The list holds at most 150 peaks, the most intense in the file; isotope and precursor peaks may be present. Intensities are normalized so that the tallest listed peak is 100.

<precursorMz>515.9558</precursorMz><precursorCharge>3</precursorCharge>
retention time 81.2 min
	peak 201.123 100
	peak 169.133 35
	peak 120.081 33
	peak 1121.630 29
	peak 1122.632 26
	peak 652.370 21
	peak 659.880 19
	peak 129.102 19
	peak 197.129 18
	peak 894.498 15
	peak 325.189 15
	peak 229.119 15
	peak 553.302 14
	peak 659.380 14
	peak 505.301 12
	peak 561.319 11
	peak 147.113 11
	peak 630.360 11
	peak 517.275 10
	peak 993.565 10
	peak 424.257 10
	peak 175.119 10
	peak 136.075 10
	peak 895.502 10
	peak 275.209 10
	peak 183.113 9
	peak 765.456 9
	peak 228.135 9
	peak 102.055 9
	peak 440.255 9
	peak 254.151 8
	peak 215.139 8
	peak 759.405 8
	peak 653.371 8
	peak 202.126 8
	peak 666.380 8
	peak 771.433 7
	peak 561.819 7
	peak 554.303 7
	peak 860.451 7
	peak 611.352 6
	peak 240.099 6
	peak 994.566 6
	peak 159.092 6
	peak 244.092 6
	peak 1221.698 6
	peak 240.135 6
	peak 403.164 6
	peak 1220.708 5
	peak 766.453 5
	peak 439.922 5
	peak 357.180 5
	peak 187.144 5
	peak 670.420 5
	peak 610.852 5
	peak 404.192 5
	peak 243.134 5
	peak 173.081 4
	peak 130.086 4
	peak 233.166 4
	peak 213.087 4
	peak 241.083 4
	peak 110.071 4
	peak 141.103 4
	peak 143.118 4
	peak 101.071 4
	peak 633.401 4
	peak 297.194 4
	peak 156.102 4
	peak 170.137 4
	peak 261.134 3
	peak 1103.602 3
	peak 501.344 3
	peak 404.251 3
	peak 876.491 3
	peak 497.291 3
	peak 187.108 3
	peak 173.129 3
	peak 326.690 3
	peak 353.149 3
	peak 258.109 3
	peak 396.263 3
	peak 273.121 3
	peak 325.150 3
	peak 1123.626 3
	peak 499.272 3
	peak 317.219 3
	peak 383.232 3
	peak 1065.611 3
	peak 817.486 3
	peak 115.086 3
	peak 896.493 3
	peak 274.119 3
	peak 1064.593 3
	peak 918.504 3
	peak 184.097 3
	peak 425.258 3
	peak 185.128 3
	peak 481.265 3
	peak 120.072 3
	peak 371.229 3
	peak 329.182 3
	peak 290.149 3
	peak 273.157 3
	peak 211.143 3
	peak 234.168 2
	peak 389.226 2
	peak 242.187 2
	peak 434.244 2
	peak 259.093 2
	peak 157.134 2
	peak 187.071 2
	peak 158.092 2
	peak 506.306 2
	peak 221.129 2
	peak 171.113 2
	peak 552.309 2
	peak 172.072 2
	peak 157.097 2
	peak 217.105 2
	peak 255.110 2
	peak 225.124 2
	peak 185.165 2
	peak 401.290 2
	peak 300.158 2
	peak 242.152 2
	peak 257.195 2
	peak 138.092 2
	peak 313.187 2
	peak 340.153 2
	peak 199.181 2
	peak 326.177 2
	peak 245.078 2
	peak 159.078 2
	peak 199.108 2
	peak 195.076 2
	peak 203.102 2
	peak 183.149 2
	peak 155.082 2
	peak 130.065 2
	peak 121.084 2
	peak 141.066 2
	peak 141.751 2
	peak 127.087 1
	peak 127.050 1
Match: DLPVGAVEIFTEKK (secure, 99%)
Modified residues: none
Molecular formula: C71H116N16O22
Monoisotopic mass: 1544.8450 Da
Error: +0.4 ppm
Explained intensity: 67%
Bond coverage: 12 of 13
Protein match: Noc2p family protein (TGME49_260320, S8F1C8)
Residues: 894-907
Neutral mass: 1544.846 Da
Residues the ladder does not order: D1-L2
Interpreted peaks: 102.055 = E immonium; 120.081 = F immonium; 121.084 = F immonium M+1; 129.102 = y1-H2O; 130.086 = y1-NH3; 143.118 = internal AV-CO; 147.113 = y1; 157.097 = internal VG; 169.133 = internal PV-CO; 170.137 = internal PV-CO M+1; 171.113 = internal AV; 183.149 = internal LP-CO; 197.129 = internal PV; 201.123 = a2; 202.126 = a2 M+1; 211.143 = internal LP; 215.139 = internal EI-CO; 225.124 = internal EI-H2O; 228.135 = internal VGA; 229.119 = b2; 243.134 = internal EI; 254.151 = internal PVG; 275.209 = y2; 300.158 = internal AVE; 325.189 = internal PVGA; 326.177 = b3; 326.690 = y5^2+; 357.180 = internal GAVE; 383.232 = y6^2+; 404.251 = y3; 424.257 = internal PVGAV; 425.258 = internal PVGAV M+1; 439.922 = y12^3+; 440.255 = y12^3+ M+1; 497.291 = y8^2+; 505.301 = y4; 506.306 = y4 M+1; 552.309 = y10-H2O^2+; 553.302 = b6; 554.303 = b6 M+1; 561.319 = y10^2+; 561.819 = y10^2+ M+1; 610.852 = y11^2+; 611.352 = y11^2+ M+1; 652.370 = b7; 653.371 = b7 M+1; 659.380 = y12^2+; 659.880 = y12^2+ M+1; 765.456 = y6; 766.453 = y6 M+1; 876.491 = b9-H2O; 894.498 = b9; 895.502 = b9 M+1; 993.565 = y8; 994.566 = y8 M+1; 1064.593 = y9; 1121.630 = y10; 1122.632 = y10 M+1; 1123.626 = y10 M+2; 1220.708 = y11

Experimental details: Sample species: Toxoplasma gondii ME49. Sample conditions: strain: ME49; extract: in-gel tryptic digest. Digested with trypsin. Mass spectrometer: Orbitrap Eclipse.